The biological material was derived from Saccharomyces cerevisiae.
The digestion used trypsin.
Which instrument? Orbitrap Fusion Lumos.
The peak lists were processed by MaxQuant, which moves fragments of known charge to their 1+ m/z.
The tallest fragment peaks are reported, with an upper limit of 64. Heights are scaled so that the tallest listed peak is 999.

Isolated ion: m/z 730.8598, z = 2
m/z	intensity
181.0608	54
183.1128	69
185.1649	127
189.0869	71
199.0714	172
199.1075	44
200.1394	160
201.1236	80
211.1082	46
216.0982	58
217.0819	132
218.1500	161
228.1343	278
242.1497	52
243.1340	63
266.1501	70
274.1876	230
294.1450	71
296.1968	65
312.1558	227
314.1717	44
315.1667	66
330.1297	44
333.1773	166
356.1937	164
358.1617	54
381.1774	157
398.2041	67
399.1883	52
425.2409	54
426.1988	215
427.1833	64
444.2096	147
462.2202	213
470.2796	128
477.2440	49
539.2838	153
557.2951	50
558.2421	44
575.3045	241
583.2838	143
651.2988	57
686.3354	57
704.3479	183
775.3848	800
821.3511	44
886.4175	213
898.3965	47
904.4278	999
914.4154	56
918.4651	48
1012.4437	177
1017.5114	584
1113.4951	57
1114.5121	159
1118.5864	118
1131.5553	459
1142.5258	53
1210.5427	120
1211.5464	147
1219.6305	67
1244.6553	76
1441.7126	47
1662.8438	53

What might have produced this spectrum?
ESLNLEAEIEDAK
Posterior probability: 99%

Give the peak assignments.
189.0869 [a2] | 199.0714 [b2-H2O] | 200.1394 [y2-H2O] | 201.1236 [y2-NH3] | 217.0819 [b2] | 218.1500 [y2] | 228.1343 [int. LN] | 243.1340 [int. LE] | 312.1558 [b3-H2O] | 314.1717 [int. LEA] | 315.1667 [y3-H2O] | 330.1297 [int. EAE] | 333.1773 [y3] | 358.1617 [int. IED] | 426.1988 [b4-H2O] | 427.1833 [b4-NH3] | 444.2096 [b4] | 462.2202 [y4] | 539.2838 [b5-H2O] | 557.2951 [b5] | 575.3045 [y5] | 686.3354 [b6] | 704.3479 [y6] | 775.3848 [y7] | 886.4175 [b8] | 904.4278 [y8] | 1017.5114 [y9] | 1131.5553 [y10]